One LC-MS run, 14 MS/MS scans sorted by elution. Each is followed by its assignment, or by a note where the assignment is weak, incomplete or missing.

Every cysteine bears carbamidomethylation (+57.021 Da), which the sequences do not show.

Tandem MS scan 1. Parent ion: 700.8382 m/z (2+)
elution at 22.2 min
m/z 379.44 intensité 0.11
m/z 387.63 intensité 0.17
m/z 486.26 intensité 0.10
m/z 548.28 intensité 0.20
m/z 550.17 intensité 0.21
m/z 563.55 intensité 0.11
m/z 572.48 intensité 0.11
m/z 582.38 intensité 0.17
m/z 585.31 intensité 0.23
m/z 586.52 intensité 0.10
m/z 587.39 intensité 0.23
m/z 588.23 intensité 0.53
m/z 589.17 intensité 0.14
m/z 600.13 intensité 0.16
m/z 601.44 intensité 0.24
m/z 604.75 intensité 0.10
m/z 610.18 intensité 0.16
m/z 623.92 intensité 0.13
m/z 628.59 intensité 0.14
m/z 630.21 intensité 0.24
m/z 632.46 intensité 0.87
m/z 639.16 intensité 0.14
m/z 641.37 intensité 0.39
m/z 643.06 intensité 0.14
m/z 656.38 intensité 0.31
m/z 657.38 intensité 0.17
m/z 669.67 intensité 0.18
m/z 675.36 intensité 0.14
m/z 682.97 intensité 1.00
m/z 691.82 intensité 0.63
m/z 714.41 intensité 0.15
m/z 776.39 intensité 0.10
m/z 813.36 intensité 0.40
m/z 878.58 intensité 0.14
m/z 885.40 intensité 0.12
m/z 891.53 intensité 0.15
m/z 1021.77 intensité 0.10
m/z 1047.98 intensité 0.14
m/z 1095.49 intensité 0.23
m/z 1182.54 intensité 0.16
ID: TQPPSASGSPGQSVT
Confidence in the match: 0.90
Modified residues: none
Mass error: +2.8 ppm
Explained intensity: 26%
Peptide ends: one end was not made by the enzyme
Assigned peaks:
582.38: b6
588.23: y6
589.17: y6 isotope
675.36: y7
691.82: parent-H2O++
813.36: b9
1095.49: b12
1182.54: b13

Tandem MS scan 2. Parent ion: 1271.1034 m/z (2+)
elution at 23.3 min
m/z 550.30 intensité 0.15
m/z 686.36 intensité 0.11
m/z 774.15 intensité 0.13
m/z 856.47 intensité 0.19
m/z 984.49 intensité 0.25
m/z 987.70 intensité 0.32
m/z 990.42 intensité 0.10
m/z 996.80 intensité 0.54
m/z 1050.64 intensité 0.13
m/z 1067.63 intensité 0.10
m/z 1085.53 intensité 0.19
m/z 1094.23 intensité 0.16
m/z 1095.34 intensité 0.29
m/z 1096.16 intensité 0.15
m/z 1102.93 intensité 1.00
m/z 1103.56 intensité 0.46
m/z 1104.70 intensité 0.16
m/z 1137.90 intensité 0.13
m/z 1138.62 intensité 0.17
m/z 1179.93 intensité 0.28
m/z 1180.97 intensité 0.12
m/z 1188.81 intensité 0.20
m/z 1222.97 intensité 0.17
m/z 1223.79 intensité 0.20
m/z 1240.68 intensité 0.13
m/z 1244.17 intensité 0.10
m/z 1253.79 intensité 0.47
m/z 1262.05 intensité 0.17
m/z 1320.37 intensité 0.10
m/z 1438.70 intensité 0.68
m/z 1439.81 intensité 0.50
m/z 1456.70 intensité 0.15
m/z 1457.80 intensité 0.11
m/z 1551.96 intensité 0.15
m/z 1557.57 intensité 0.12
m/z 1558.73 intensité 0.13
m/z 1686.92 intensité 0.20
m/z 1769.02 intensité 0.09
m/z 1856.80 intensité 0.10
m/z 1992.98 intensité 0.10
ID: TRQNGEAVKTHTN(deam)ISESHPN(deam)ATF
Confidence in the match: 0.98
Modified residues: deamidation on N13 and deamidation on N20
Mass error: +1.2 ppm
Explained intensity: 66%
Assigned peaks:
550.30: y5
686.36: b6
774.15: y7
856.47: b8
984.49: b9
987.70: b18-H2O++
990.42: y9
996.80: b18++
1067.63: b10-H2O
1085.53: b10
1102.93: b20++
1103.56: y10
1104.70: y10 isotope
1188.81: b22++
1262.05: parent-H2O++
1438.70: b13
1439.81: b13 isotope
1456.70: y13
1457.80: y13 isotope
1551.96: b14
1557.57: y14
1558.73: y14 isotope

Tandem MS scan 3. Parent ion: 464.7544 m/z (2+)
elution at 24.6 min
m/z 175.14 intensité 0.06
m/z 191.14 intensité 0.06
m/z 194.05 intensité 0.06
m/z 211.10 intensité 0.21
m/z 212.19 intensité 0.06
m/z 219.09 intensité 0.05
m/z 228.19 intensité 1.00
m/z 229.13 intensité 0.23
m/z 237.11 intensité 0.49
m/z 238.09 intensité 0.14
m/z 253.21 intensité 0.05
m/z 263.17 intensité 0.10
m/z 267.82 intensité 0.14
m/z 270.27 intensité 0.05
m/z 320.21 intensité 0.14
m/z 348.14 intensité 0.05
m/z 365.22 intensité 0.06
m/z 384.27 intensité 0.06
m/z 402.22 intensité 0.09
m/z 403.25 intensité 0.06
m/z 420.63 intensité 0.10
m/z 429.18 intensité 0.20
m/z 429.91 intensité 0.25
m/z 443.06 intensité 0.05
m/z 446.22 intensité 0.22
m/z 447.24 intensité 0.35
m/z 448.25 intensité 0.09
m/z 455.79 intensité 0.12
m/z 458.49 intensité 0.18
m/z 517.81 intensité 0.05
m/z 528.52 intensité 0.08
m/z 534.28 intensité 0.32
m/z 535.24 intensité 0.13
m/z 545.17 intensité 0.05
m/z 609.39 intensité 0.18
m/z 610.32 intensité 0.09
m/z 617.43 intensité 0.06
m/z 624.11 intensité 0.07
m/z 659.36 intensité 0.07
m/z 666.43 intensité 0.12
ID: LRNPQGPF
Confidence in the match: 0.90
Modified residues: none
Mass error: +1.7 ppm
Explained intensity: 18%
Peptide ends: one end was not made by the enzyme
Assigned peaks:
253.21: b2-NH3
263.17: y2
270.27: b2
320.21: y3
384.27: b3
448.25: y4
455.79: parent-H2O++
609.39: b5
610.32: b5 isotope
659.36: y6
666.43: b6

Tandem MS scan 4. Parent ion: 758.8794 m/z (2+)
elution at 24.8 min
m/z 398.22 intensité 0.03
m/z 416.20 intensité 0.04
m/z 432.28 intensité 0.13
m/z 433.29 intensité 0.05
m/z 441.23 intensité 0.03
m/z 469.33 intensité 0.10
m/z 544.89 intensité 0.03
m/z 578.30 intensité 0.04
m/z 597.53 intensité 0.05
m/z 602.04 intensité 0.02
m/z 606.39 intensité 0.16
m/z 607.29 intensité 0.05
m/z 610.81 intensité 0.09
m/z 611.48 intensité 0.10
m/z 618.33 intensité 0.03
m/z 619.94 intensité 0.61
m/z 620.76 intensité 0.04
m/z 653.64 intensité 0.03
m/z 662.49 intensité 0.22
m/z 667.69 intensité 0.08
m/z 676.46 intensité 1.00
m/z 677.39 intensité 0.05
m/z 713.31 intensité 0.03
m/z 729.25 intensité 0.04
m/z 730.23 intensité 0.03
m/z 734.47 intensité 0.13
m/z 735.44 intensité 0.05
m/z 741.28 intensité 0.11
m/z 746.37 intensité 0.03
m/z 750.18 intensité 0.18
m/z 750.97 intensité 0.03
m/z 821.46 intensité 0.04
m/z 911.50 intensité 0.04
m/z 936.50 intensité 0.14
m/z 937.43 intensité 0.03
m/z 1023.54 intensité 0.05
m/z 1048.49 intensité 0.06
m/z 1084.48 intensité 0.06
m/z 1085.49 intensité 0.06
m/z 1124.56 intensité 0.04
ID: RQLAHQSN(deam)STNIF
Confidence in the match: 0.90
Close rivals: RQLAHQ(deam)SNSTNIF 0.10
Positional isomers that this scan does not fully resolve.
Modified residues: deamidation on N8
Mass error: +0.8 ppm
Explained intensity: 69%
Assigned peaks (first sequence):
398.22: b3
441.23: a4
469.33: b4
578.30: a5
606.39: b5
607.29: b5 isotope
610.81: b11-H2O++
619.94: b11++
676.46: b12++
734.47: b6
735.44: b6 isotope
750.18: parent-H2O++
821.46: b7
911.50: y8
936.50: b8
937.43: b8 isotope
1023.54: b9
1048.49: y9
1124.56: b10

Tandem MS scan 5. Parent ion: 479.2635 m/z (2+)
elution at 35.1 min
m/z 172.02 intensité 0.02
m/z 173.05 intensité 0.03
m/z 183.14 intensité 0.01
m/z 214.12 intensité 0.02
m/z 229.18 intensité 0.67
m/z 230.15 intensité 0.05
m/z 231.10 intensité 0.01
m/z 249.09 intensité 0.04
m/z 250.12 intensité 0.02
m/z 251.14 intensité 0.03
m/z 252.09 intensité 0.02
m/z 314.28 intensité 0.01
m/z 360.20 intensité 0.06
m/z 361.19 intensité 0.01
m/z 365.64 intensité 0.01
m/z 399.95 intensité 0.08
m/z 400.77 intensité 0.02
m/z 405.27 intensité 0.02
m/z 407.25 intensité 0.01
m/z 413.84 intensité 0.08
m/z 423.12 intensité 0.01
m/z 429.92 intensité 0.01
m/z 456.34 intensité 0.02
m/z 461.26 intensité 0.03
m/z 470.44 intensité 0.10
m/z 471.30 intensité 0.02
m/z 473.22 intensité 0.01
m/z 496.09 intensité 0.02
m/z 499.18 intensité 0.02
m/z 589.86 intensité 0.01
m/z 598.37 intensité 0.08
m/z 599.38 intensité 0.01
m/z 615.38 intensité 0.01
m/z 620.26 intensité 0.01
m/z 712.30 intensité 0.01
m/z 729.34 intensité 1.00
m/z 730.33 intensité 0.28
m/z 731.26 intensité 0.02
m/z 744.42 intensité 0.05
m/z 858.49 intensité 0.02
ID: VNERVMPI
Confidence in the match: 0.99
Modified residues: none
Mass error: +1.2 ppm
Explained intensity: 77%
Peptide ends: one end was not made by the enzyme
Assigned peaks:
214.12: b2
229.18: y2
360.20: y3
361.19: y3 isotope
413.84: b7++
470.44: parent-H2O++
729.34: b6
730.33: b6 isotope
744.42: y6

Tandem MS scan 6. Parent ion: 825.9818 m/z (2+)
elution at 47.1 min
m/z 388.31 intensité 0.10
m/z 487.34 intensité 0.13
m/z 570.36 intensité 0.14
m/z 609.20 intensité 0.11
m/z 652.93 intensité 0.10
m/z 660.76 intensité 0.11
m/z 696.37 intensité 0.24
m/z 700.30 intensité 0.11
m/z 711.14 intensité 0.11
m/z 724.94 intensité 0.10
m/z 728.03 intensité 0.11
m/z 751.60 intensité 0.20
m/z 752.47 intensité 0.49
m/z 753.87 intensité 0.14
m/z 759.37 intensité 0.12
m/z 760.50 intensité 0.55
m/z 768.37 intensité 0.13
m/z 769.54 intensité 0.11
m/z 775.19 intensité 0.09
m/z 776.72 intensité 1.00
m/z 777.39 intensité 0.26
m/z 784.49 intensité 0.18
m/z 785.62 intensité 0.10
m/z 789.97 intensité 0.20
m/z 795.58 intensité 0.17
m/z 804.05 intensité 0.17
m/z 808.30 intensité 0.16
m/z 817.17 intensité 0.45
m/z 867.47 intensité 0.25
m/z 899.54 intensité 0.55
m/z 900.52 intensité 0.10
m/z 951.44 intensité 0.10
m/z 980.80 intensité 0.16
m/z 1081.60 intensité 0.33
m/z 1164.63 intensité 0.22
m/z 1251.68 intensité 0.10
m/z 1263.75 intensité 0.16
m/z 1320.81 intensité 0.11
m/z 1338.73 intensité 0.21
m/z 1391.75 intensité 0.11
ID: KAISGLTIDGHAVGAKL
Confidence in the match: 0.99
Modified residues: none
Mass error: +1.6 ppm
Explained intensity: 55%
Peptide ends: one end was not made by the enzyme
Assigned peaks:
388.31: y4
487.34: y5
570.36: b6
696.37: b15++
752.47: y8
760.50: b16++
784.49: b8
785.62: b8 isotope
817.17: parent-H2O++
867.47: y9
899.54: b9
900.52: b9 isotope
1081.60: y11
1164.63: b12
1251.68: y13
1263.75: b13
1320.81: b14
1338.73: y14
1391.75: b15

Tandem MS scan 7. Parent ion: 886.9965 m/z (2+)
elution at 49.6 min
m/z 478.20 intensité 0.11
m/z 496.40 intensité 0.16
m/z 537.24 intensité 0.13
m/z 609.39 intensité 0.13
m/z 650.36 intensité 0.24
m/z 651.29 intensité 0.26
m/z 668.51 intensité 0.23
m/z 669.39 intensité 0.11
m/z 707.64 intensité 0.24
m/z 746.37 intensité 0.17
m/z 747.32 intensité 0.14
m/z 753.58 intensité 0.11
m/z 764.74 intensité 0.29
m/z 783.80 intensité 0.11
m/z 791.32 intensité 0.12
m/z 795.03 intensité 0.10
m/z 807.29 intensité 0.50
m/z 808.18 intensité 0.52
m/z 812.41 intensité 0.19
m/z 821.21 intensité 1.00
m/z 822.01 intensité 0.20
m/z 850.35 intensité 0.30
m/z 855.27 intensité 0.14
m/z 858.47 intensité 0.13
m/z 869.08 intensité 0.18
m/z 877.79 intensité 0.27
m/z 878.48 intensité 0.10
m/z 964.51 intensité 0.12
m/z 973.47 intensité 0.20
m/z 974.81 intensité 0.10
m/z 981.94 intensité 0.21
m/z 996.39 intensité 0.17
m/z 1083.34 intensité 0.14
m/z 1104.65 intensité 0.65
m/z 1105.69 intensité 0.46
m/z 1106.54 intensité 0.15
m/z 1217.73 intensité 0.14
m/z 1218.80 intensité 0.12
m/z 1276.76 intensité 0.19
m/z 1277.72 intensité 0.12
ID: TGGPGGQLPAKAQIHGGIL picked at isotope +1
Confidence in the match: 0.99
Modified residues: none
Explained intensity: 57%
Assigned peaks:
496.40: y5
537.24: b7-H2O
609.39: y6
650.36: b8-H2O
651.29: b8-NH3
668.51: b8
669.39: b8 isotope
707.64: b15++
807.29: y17++
821.21: b18++
877.79: parent-H2O++
964.51: b11
1104.65: y11
1105.69: y11 isotope
1217.73: y12
1218.80: y12 isotope
1276.76: b14
1277.72: b14 isotope

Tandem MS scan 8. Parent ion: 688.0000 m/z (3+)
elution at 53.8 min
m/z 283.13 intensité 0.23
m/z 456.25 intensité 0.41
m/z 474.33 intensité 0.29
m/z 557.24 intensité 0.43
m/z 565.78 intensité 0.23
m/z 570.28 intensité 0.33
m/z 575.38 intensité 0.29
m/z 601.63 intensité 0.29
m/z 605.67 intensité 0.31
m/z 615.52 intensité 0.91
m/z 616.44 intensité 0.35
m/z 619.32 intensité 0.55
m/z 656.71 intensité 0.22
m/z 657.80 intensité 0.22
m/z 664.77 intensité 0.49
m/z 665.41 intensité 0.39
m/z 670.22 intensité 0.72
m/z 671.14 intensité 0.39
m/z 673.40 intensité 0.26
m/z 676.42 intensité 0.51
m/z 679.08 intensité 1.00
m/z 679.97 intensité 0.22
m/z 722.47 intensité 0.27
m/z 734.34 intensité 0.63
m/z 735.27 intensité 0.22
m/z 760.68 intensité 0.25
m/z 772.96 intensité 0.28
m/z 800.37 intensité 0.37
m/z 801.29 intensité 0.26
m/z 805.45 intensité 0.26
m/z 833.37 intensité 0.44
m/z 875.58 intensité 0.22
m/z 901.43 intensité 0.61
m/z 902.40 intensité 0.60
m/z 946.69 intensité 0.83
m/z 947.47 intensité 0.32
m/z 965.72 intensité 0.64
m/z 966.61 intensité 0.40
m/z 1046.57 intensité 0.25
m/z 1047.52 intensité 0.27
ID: AVAATDCIAKEVVDPTKCN
Confidence in the match: 0.90
Modified residues: only the fixed ones
Mass error: -4.3 ppm
Explained intensity: 34%
Peptide ends: one end was not made by the enzyme
Assigned peaks:
565.78: b11++
615.52: b12++
619.32: y5
664.77: b13++ or y18+++
722.47: b14++
734.34: y6
735.27: y6 isotope
833.37: y7
875.58: y15++
946.69: y17++
965.72: b18++

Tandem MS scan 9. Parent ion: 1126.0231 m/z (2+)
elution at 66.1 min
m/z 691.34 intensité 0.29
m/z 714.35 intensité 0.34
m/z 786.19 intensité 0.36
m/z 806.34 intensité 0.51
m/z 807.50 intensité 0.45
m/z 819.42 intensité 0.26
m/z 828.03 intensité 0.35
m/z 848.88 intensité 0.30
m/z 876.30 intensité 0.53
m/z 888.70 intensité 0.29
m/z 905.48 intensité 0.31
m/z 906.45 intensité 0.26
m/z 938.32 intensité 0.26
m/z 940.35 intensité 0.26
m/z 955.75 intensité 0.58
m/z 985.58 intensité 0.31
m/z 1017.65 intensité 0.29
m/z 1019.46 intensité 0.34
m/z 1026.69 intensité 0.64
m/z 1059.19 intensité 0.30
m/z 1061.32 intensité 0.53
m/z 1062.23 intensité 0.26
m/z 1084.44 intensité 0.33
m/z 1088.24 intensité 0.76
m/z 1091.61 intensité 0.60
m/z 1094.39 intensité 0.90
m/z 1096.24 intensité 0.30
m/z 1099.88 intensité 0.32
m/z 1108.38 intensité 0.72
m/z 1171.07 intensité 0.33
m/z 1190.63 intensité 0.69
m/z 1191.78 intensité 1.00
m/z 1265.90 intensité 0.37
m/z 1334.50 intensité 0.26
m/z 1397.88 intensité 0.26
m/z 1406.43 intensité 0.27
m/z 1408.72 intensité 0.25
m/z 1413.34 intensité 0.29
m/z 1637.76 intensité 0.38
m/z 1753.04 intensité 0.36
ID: AGKPTHVN(deam)VSVVM(ox)AEVDGTCY
Confidence in the match: 0.98
Modified residues: deamidation on N8 and oxidation on M13
Mass error: +0.9 ppm
Explained intensity: 26%
Assigned peaks:
691.34: b7
714.35: y6
806.34: b8
819.42: b16++
905.48: b9
940.35: y17-H2O++
1061.32: y9
1062.23: y9 isotope
1091.61: b11
1190.63: b12
1408.72: b14

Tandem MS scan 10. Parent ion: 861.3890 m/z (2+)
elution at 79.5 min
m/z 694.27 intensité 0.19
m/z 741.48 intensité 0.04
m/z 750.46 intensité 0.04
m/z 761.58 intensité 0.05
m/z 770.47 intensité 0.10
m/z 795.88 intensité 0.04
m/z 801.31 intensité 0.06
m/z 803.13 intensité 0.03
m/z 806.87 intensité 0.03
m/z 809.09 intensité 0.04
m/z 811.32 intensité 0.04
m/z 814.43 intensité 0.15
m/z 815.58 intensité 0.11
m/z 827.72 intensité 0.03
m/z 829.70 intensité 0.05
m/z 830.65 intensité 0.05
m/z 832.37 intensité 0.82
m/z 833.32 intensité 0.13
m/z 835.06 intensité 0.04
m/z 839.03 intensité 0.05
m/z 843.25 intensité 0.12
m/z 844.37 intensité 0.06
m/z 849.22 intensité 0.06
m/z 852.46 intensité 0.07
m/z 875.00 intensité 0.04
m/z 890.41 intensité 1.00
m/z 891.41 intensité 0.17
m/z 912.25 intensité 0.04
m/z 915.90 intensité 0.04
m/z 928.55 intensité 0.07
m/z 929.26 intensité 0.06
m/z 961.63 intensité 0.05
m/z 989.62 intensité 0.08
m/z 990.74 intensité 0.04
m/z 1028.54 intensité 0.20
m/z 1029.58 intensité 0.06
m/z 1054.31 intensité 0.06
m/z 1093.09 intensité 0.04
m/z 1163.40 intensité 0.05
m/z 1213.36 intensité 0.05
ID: VLSGDTCVPVGQCGCL
Confidence in the match: 0.90
Modified residues: only the fixed ones
Mass error: +3.0 ppm
Explained intensity: 62%
Assigned peaks:
694.27: y6
814.43: b8-H2O
832.37: b8
833.32: b8 isotope
890.41: y8
891.41: y8 isotope
1028.54: b10
1029.58: b10 isotope

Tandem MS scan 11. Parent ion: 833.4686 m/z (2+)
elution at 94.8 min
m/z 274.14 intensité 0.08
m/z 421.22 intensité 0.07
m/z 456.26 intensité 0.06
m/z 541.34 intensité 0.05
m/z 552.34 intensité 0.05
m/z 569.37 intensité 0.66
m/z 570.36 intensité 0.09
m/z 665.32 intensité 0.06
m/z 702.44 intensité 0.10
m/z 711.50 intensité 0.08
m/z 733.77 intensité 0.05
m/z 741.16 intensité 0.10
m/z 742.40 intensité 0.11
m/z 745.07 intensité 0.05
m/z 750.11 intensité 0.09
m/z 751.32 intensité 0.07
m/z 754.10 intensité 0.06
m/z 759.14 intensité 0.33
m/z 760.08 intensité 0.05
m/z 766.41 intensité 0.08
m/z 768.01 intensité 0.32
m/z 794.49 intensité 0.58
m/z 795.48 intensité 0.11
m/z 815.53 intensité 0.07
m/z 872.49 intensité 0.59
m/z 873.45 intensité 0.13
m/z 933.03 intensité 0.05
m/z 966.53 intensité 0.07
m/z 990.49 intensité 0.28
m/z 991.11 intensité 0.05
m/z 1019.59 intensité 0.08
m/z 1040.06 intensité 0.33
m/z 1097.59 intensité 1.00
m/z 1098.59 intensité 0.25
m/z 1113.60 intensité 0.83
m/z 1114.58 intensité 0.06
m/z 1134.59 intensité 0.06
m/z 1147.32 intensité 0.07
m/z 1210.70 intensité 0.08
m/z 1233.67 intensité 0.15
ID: NAAKALPQPQN(deam)VTSLL
Confidence in the match: 0.80
Close rivals: NAAKALPQPQ(deam)NVTSLL 0.10
Positional isomers that this scan does not fully resolve.
Assigned peaks (first sequence):
456.26: b5
541.34: a6
552.34: b6-NH3
569.37: b6
570.36: b6 isotope
702.44: b14-H2O++
711.50: b14++
741.16: y14++
766.41: a8
768.01: b15++
794.49: b8
795.48: b8 isotope
872.49: y8
873.45: y8 isotope
1019.59: b10
1097.59: y10
1098.59: y10 isotope
1134.59: b11
1210.70: y11
1233.67: b12

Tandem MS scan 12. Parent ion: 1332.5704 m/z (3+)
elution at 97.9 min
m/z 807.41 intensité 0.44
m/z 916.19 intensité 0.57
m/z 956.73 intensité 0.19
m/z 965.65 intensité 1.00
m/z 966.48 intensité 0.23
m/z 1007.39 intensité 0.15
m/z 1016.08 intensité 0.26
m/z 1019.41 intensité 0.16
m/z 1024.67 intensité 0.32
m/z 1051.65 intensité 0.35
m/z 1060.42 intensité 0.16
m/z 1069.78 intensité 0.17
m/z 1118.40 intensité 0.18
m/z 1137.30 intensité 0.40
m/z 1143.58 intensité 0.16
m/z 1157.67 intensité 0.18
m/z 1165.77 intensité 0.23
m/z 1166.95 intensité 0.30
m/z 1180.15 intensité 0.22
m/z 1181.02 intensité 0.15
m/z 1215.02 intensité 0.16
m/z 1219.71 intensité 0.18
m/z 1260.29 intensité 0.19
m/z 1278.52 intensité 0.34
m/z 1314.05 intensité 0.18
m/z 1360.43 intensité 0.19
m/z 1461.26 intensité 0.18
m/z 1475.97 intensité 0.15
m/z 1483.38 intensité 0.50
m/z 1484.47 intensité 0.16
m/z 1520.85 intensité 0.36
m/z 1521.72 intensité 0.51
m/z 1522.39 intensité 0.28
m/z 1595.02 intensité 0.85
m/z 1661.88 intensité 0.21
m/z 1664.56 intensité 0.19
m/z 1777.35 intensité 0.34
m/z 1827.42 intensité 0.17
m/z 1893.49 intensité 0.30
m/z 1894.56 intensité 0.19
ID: CKKCDPTEVELDNQIVTATQSNICDEDSATETCY picked at isotope +1
Confidence in the match: 0.80
Assigned peaks:
916.19: b15++
965.65: b16++
1007.39: b17-NH3++ or b17-H2O++
1016.08: b17++
1019.41: b8
1051.65: b18++
1118.40: b9
1165.77: b20++
1314.05: b23-H2O++
1360.43: b11
1661.88: b29++
1664.56: y14
1827.42: b32++
1893.49: y16
1894.56: y16 isotope

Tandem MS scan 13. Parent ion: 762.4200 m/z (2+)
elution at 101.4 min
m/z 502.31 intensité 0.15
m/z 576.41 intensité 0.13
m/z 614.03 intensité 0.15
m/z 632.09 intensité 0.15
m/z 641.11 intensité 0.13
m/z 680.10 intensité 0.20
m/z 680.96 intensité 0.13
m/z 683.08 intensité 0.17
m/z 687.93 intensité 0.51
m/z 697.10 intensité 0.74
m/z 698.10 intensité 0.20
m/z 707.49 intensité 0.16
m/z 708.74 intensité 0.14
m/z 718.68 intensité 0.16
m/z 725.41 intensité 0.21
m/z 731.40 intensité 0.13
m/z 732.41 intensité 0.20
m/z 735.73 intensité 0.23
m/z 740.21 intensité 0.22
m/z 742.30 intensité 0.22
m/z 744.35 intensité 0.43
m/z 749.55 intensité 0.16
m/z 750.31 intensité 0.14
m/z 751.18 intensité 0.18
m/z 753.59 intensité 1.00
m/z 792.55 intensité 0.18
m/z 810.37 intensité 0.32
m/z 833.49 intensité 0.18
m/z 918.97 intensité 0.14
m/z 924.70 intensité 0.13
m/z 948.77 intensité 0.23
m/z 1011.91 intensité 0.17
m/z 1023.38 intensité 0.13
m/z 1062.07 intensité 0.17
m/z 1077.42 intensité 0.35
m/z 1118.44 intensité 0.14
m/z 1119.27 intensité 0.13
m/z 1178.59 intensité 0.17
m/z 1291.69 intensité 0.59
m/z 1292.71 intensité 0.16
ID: IYLDKVTN(deam)ETLTL
Confidence in the match: 0.90
Modified residues: deamidation on N8
Mass error: +8.1 ppm
Explained intensity: 39%
Assigned peaks:
576.41: y5
697.10: b12++ or y12-H2O++
732.41: b6
753.59: parent-H2O++
792.55: y7
833.49: b7
1077.42: b9
1178.59: b10
1291.69: b11
1292.71: b11 isotope

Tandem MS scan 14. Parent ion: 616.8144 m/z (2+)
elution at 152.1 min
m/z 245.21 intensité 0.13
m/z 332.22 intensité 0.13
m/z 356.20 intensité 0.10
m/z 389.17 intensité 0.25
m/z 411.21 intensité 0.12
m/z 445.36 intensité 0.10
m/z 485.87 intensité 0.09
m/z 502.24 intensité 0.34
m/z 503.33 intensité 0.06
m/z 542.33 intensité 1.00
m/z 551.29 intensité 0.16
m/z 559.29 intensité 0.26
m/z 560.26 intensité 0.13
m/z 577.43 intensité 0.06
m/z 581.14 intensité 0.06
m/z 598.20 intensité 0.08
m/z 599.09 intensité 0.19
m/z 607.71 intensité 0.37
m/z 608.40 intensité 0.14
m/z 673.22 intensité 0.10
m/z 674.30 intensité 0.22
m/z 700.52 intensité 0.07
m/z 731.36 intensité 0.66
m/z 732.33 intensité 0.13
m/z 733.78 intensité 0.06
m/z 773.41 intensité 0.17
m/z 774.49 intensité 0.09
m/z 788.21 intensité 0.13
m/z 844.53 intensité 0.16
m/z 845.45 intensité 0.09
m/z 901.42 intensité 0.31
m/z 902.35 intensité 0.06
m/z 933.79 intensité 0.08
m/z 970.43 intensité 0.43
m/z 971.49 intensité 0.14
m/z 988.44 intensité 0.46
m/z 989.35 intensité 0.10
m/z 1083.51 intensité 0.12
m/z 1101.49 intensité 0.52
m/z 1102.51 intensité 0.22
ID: DLCLGGGN(deam)LSIL
Confidence in the match: 0.98
Modified residues: deamidation on N8
Mass error: +2.0 ppm
Explained intensity: 81%
Assigned peaks:
245.21: y2
332.22: y3
389.17: b3
445.36: y4
502.24: b4
503.33: b4 isotope
542.33: y5-H2O
559.29: b5
598.20: b6-H2O
607.71: parent-H2O++
673.22: b7
674.30: y7
731.36: y8
732.33: y8 isotope
788.21: b8
844.53: y9
845.45: y9 isotope
901.42: b9
902.35: b9 isotope
970.43: b10-H2O
971.49: b10-H2O isotope
988.44: b10
989.35: b10 isotope
1083.51: b11-H2O
1101.49: b11
1102.51: b11 isotope

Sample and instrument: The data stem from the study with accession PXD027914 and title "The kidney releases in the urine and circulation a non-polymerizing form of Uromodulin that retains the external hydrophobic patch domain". Source species: Homo sapiens. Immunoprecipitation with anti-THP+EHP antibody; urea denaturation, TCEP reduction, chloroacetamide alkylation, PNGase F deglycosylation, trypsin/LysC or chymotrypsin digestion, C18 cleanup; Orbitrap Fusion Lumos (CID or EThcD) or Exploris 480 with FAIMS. Sample details: method: Orbitrap Fusion Lumos, chymotrypsin digest, CID. Proteins were proteolysed with chymotrypsin. Fragmentation was carried out by CID. Low-resolution MS/MS; allow 0.5 m/z on fragment masses.